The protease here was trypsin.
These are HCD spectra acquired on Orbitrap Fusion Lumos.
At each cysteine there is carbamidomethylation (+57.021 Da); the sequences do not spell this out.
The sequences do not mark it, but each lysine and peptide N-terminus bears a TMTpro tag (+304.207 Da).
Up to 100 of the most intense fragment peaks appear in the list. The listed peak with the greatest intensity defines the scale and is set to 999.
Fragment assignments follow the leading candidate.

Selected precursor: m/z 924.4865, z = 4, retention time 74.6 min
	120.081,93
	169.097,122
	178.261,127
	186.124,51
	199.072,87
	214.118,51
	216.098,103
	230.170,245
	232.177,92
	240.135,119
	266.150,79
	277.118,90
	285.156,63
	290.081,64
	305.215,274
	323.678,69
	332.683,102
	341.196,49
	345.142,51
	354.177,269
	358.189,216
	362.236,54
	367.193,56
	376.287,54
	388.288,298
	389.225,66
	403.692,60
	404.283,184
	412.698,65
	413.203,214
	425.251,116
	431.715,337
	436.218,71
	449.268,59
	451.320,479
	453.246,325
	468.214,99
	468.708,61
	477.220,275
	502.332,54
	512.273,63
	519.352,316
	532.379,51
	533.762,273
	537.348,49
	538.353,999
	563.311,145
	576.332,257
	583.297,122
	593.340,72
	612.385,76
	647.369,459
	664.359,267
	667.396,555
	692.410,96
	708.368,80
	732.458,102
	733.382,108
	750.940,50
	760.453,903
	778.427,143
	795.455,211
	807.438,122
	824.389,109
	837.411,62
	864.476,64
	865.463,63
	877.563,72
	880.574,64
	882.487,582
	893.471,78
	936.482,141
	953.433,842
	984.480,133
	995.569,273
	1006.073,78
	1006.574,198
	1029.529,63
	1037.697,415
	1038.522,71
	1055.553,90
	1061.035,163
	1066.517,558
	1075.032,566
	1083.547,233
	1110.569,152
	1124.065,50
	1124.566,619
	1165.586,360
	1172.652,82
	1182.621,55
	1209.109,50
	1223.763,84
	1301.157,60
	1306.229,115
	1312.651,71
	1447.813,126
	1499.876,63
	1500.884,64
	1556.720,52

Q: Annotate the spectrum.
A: 451.320: y1; 538.353: y2; 667.396: y3; 795.455: y4; 882.487: y5; 995.569: y6; 1447.813: y11; 362.236: b1; 449.268: b2; 563.311: b3; 664.359: b4; 824.389: b5; 953.433: b6; 1066.517: b7; 1165.586: b8; 1312.651: b9; 1556.720: b11; 1075.032: b13++; 1124.566: b14++; 1301.157: b18++; 778.427: y4-NH3; 389.225: y4-H2O++; 864.476: y5-H2O; 865.463: y5-NH3; 1038.522: a7; 169.097: int. PA; 186.124: int. NV-CO; 214.118: int. NV; 216.098: int. NT; 240.135: int. PAA; 277.118: int. FE; 285.156: int. ANV; 290.081: int. CE; 345.142: int. SQE; 354.177: int. PAAN; 453.246: int. PAANV; 532.379: int. KV; 593.340: int. CK; 692.410: int. CKV; 708.368: int. DCK; 807.438: int. DCKV; 837.411: int. EDCK; 120.081: imm(F); 305.215: cleaved tag

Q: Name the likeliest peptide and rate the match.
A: GSNTCELVFEDCKVPAANVLSQESK
Confidence in the match: very strong
Likely also present: VGDAIPSVEVFEGEPGKK, 3+, precursor 924.20. Ions: 576.332: b3; 647.369: b4; 760.453: b5; 1037.697: y4; 1172.652: b9; 1223.763: y6; 1499.876: y8